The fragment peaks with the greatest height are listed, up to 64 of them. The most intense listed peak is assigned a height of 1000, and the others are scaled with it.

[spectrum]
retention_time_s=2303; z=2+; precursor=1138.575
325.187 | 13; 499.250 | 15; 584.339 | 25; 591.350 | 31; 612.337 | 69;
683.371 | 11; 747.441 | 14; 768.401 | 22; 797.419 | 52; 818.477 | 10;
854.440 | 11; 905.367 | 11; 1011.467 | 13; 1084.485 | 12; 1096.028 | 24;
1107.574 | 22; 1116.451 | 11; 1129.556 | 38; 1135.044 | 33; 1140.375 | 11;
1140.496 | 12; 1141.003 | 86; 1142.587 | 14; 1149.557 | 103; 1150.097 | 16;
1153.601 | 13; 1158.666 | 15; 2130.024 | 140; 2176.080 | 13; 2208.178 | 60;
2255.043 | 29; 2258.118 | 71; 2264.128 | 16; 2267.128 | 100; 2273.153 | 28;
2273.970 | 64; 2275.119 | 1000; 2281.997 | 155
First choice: ALGGEAIANGSSVTDDAGVALM[Oxidation]IK (prob. 0.90)
PTMs: oxidation on M22
Elemental formula: C95H162N26O36S
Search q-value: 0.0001
Protein match: Short-chain alcohol dehydrogenase (CCNA_02178, A0A0H3C9R0)
Species: Caulobacter vibrioides
Precursor neutral mass: 2275.135 Da
Peaks accounted for: b(23) = 2130.024, b(7) = 612.337, b(9) = 797.419, p-H2O^2+ = 1129.556, y(5) = 591.350, a(7) = 584.339, b(6) = 499.250, y(7) = 747.441, b(12)-NH3 = 1011.467, b(8) = 683.371, b(10) = 854.440, y(8) = 818.477

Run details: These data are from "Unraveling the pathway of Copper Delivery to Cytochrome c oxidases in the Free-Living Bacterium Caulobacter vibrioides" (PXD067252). The sample is from Caulobacter vibrioides NA1000. The sample: strain: NA1000; material: whole cells. Proteins were proteolysed with trypsin. Acquired on timsTOF Pro.